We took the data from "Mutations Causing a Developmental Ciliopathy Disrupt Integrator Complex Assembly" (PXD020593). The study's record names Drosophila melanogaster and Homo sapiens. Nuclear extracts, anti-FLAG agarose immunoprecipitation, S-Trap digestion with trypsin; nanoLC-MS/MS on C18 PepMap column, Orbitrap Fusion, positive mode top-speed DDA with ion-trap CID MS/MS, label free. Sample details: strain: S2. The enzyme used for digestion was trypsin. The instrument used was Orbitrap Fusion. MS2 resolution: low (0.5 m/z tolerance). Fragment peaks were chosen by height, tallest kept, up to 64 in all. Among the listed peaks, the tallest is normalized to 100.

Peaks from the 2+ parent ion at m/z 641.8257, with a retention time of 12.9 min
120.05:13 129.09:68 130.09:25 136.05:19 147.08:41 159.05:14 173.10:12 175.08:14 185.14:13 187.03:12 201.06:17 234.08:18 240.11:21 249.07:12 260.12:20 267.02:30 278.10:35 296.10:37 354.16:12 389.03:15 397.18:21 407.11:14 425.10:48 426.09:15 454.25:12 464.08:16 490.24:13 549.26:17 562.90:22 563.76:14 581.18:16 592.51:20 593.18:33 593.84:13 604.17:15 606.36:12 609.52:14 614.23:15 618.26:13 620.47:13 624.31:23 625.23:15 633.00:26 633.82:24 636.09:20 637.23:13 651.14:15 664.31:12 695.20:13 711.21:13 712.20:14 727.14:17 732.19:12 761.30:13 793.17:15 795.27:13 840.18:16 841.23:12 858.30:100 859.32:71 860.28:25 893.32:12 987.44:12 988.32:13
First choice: ASHEPPSSLVMK
Match confidence: 99%
Mods: none
Theoretical neutral mass: 1281.6387 Da
Precursor error: -1.5 ppm
Intensity explained: 40%
Backbone bonds with an ion: 9 of 11
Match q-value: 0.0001
Measured neutral mass: 1281.637 Da
Peak assignments: 129.09 is y1-H2O; 147.08 is y1; 159.05 is b2; 260.12 is y2-H2O; 278.10 is y2; 296.10 is b3; 397.18 is a4; 407.11 is b4-H2O; 425.10 is b4; 426.09 is b4 iso1; 490.24 is y4; 562.90 is y10++; 606.36 is y11++; 633.00 is p-H2O++; 664.31 is y6; 761.30 is y7; 858.30 is y8; 987.44 is y9